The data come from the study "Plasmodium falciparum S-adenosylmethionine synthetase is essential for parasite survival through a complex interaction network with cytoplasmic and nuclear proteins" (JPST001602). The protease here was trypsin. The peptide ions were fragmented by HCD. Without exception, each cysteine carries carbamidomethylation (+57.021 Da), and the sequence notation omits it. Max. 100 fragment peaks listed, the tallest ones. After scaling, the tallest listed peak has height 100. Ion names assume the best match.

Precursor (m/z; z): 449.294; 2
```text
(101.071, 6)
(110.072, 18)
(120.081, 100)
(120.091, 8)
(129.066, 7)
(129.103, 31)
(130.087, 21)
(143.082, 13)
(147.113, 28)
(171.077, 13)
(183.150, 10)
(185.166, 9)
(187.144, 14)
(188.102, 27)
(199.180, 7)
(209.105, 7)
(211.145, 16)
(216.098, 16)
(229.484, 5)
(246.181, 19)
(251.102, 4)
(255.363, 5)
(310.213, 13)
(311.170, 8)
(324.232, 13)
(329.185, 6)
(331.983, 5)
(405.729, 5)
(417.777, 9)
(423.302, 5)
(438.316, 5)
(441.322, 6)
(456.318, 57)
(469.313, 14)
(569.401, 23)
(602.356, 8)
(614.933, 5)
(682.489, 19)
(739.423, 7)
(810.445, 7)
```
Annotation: 147.113 y1 +K | 246.181 y2 +V | 456.318 y4 +PL | 569.401 y5 +L | 682.489 y6 +L | 216.098 b2 +NT | 329.185 b3 +L | 129.103 y1-H2O | 130.087 y1-NH3 | 311.170 b3-H2O | 188.102 a2 | 310.213 int. PLV
Sequence: NTLLPLVK
How sure: 99%
PTMs: none
Matched intensity: 45%
Bonds covered: 5 of 7
Measured neutral mass: 896.573 Da